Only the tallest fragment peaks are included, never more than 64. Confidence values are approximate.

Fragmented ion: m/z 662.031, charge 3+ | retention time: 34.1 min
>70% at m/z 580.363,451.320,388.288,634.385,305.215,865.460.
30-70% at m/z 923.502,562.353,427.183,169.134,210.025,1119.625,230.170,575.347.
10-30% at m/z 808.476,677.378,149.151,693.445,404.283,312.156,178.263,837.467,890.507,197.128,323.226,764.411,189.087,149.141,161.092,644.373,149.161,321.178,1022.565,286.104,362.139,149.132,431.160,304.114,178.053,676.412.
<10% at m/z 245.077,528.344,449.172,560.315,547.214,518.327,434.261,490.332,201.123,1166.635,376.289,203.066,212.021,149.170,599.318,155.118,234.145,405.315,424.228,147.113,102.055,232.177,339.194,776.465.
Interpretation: TSDEK(tmtpro)PVDDIEK(tmtpro) [99%]
Modified residues: a TMTpro tag on K5 and a TMTpro tag on K12; Theoretical neutral mass: 1983.0657 Da; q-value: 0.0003; Protein: Large ribosomal subunit protein uL1m (Mrpl1, Q99N96); Location: 65-76; Measured neutral mass: 1983.071 Da; Order taken from the database: T1-S2
Peak annotations: 451.320 -> y1, 580.363 -> y2, 693.445 -> y3, 808.476 -> y4, 923.502 -> y5, 1022.565 -> y6, 1119.625 -> y7, 560.315 -> y7 2+, 776.465 -> y8 2+, 189.087 -> b2, 304.114 -> b3, 865.460 -> b5, 562.353 -> y2-H2O, 286.104 -> b3-H2O, 424.228 -> b5-H2O 2+, 161.092 -> a2, 837.467 -> a5, 312.156 -> int. PVD, 427.183 -> int. PVDD, 677.378 -> int. DEK(tmtpro), 764.411 -> int. SDEK(tmtpro), 102.055 -> immonium E, 305.215 -> cleaved tag

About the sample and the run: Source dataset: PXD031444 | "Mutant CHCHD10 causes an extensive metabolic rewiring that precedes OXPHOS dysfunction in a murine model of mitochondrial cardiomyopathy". Sample source (organism): Mus musculus. The protease used was trypsin. Measured on Orbitrap Fusion Lumos (HCD).